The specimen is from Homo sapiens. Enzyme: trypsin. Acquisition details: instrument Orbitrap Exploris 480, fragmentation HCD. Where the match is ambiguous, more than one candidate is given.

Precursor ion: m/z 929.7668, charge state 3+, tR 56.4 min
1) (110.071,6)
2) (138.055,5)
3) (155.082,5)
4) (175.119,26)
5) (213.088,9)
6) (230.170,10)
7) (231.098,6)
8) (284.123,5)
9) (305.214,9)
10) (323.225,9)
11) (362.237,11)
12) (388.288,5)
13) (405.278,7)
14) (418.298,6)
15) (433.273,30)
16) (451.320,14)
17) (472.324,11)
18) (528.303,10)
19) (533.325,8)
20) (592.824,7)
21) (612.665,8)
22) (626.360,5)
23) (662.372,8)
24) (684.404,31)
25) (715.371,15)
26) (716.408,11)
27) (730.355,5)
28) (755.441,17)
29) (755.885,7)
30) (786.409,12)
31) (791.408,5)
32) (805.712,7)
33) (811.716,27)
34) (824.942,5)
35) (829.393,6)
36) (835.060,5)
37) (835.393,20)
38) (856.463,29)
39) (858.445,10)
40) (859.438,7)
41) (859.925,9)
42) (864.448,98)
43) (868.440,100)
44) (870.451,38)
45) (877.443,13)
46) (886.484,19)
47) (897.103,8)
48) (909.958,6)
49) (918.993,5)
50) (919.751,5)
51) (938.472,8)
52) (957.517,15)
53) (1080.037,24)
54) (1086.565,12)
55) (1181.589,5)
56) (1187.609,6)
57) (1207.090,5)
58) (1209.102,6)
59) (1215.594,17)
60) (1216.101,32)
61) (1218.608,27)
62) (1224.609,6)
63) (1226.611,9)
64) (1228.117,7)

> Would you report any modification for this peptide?
Yes, as follows: a TMTpro tag on the N-terminus, phosphorylation on T6 and phosphorylation on S10.

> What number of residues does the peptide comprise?
Residue count: 23.

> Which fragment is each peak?
  175.119 y1 +R
  715.371 y7
  786.409 y8 +A
  528.303 y10^2+ +LR
  592.824 y11^2+ +E
  362.237 b1 +[TMTpro]-G
  433.273 b2 +A
  716.408 b4 +PW
  755.885 y14-H3PO4^2+
  791.408 y15-H3PO4^2+
  868.440 y17-H3PO4^2+
  856.463 b6-H3PO4
  405.278 a2
  897.103 precursor-H3PO4^3+
  305.214 intact tag

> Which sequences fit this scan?
[TMTpro]-GAPWGT[Phospho]PGAS[Phospho]QEELRAPGSVAER (prob. 99%)

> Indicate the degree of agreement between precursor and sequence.
The error is +1.3 ppm, given a calculated m/z of 929.7656.